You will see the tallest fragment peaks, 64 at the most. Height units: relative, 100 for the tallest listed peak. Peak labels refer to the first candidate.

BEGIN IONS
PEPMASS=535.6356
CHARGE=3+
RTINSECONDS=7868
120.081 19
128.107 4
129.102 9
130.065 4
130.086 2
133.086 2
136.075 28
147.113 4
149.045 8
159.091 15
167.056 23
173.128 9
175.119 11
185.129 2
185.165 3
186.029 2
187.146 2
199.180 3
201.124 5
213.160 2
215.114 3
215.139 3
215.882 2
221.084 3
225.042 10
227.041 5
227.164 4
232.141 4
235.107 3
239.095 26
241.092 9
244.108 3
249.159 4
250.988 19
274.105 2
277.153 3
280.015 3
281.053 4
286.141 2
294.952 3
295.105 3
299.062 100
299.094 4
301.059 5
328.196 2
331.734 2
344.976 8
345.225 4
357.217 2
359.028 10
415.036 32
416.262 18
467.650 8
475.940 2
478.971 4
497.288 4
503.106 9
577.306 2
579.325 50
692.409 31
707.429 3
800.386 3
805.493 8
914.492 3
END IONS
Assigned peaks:
| m/z | ion |
|---|---|
| 579.325 | y5 |
| 692.409 | y6 |
| 136.075 | Imm-Y |
| 416.262 | y4 |
| 159.091 | Imm-W |
| 175.119 | y1 |
| 173.128 | a2 |
| 805.493 | y7 |
| 201.124 | b2 |
| 345.225 | y3 |
| 232.141 | y2 |
| 800.386 | b8 |
| 215.114 | y2-17 |
| 274.105 | internal-TGD |
| 328.196 | y3-17 |
| 286.141 | internal-GDL |
Proposed sequence: VTGDLAGWIIYALGR 0.99
PTMs: none
Formula: C75H117N19O20
Calculated mass: 1603.8722 Da
Mass error: +7.9 ppm
Share of listed intensity explained: 33%
Cleavages seen: 8 of 14
Protein match: Galactocerebrosidase (GALC, P54803)

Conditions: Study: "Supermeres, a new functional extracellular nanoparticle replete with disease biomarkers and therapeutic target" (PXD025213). The material is from Homo sapiens. The digest was prepared with trypsin. The measurements used Q Exactive Plus as the mass spectrometer and HCD for fragmentation.